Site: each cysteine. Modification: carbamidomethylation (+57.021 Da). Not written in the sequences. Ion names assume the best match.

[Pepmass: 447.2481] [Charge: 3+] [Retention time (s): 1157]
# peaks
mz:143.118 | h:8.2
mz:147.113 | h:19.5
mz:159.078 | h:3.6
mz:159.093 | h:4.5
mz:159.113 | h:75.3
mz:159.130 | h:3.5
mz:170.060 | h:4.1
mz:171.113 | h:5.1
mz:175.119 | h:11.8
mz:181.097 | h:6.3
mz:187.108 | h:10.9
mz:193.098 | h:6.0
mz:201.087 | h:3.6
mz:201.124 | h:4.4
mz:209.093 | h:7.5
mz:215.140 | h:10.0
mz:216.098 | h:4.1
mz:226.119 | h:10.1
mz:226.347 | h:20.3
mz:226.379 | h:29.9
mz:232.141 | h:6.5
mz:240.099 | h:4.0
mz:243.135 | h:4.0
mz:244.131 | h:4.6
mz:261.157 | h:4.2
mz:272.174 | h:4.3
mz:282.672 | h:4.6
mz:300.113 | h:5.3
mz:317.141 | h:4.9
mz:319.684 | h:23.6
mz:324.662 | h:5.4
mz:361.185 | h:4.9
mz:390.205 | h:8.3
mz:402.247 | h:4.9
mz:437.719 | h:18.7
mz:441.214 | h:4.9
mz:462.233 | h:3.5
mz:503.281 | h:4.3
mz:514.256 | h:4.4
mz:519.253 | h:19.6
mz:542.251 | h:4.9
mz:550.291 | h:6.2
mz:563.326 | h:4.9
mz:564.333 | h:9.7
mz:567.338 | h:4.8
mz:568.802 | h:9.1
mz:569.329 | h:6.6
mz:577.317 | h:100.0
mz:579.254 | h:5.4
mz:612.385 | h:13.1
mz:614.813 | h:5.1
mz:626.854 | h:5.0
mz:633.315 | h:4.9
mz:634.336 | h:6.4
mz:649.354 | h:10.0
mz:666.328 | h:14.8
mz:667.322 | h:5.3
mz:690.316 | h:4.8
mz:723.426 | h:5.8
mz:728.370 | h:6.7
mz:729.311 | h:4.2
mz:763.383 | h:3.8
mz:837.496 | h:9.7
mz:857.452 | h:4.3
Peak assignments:
159.113 → a2
175.119 → y1
187.108 → b2
402.247 → y3
542.251 → CRPQ internal
568.802 → y9-NH3^2
577.317 → y9^2
612.385 → y5
626.854 → y10^2
837.496 → y7
Interpretation: SVCRPQPLQVR
Chance of being right: 99%
Precursor error: +2.6 ppm; Matched intensity: 38%; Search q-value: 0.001; Source protein: Protein FAM117A (FAM117A, Q9C073); Protein positions: 77-87; Species: Homo sapiens

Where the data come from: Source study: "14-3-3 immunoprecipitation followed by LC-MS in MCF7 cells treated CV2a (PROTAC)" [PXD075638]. The sample was sourced from Homo sapiens. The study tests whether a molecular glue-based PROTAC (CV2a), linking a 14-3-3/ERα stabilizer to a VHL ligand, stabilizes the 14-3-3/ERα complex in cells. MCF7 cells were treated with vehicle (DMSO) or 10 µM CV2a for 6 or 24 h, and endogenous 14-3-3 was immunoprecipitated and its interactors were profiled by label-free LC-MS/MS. Experimental condition: strain: MCF7; material: cells; extract: pan-14-3-3 immunoprecipitation. The digesting enzyme was trypsin. Instrument: Orbitrap Exploris 480; fragmentation: HCD.